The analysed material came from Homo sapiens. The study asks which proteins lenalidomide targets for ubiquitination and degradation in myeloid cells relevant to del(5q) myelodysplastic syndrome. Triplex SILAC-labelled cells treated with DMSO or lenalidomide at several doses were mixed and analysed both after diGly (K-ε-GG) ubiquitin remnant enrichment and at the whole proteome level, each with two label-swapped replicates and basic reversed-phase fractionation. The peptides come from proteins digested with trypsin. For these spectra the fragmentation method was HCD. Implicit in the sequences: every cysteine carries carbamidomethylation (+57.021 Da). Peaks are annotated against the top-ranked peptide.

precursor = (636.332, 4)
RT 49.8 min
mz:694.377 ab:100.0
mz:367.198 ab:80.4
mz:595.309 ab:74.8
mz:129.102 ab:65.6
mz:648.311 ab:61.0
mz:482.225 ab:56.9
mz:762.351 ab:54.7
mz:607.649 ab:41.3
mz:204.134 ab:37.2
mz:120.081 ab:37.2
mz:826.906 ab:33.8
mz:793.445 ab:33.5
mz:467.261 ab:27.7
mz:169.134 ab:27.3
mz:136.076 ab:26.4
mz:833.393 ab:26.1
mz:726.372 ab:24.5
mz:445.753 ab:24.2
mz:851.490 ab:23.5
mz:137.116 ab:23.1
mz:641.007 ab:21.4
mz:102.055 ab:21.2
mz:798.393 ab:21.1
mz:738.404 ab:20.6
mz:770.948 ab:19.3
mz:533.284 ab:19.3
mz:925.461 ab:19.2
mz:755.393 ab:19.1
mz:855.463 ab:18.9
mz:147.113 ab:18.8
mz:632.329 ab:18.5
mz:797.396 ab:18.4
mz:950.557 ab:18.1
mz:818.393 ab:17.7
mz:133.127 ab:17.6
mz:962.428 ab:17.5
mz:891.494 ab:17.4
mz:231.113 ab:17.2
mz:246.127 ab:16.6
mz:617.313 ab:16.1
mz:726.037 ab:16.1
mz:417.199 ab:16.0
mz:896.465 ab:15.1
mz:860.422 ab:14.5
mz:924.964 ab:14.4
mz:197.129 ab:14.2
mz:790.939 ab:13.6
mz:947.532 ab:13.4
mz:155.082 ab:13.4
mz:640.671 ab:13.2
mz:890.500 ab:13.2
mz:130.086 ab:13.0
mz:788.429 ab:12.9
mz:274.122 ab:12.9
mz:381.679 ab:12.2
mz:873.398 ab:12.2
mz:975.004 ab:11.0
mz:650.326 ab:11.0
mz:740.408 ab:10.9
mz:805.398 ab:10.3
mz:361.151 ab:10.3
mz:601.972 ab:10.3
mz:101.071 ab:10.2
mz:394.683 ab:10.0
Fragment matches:
147.113: y1 +K
204.134: y2 +G
367.198: y3 +Y
482.225: y4 +D
595.309: y5 +I
694.377: y6 +V
793.445: y7 +V
890.500: y8 +P
445.753: y8++
740.408: y13++
790.939: y14++ +T
855.463: y15++ +E
632.329: y17+++ +NA
533.284: b5
648.311: b6 +D
762.351: b7 +N
381.679: b7++
833.393: b8 +A
417.199: b8++
962.428: b9 +E
798.393: b14++
826.906: b15++ +G
924.964: b17++ +PV
726.037: b20+++ +VID
129.102: y1-H2O
130.086: y1-NH3
818.393: b15-NH3++
805.398: a8
155.082: int(GP)
169.134: int(PV-CO)
197.129: int(PV)
102.055: imm. E
120.081: imm. F
136.076: imm. Y
726.372: b20+++ isotope
925.461: b17++ isotope
Candidate sequences:
- ARGTFDNAETKKEFGPVVIDYGK (confident)
Mods: none; Formula: C114H176N30O36; Bond coverage: 15 of 22; Protein match: Cytoplasmic dynein 1 heavy chain 1 (DYNC1H1, Q14204); Measured neutral mass: 2541.299 Da